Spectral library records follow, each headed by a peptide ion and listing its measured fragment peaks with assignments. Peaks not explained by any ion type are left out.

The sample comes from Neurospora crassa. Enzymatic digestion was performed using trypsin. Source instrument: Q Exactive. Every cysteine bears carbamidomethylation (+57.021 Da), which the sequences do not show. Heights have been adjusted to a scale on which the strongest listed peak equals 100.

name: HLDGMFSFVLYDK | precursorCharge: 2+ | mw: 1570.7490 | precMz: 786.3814
mass|I(rel) [%]|ion
104.053|5|imm M
110.072|100|imm H
120.081|59|imm F
129.102|34|y_1-H2O
130.086|17|y_1-NH3
136.076|52|imm Y
147.113|29|y_1
185.165|5|internal VL-CO
213.160|6|internal VL
223.155|58|a_2
235.107|7|internal FS
244.129|5|y_2-H2O
251.150|43|b_2
262.139|31|y_2
348.165|14|b_3-H2O
366.178|5|b_3
425.203|22|y_3
538.285|17|y_4
554.234|7|b_5
637.356|6|y_5
701.307|6|b_6
770.326|10|b_7-H2O
917.393|7|b_8-H2O
935.405|13|b_8
1034.474|13|b_9
Estimated confidence: 0.99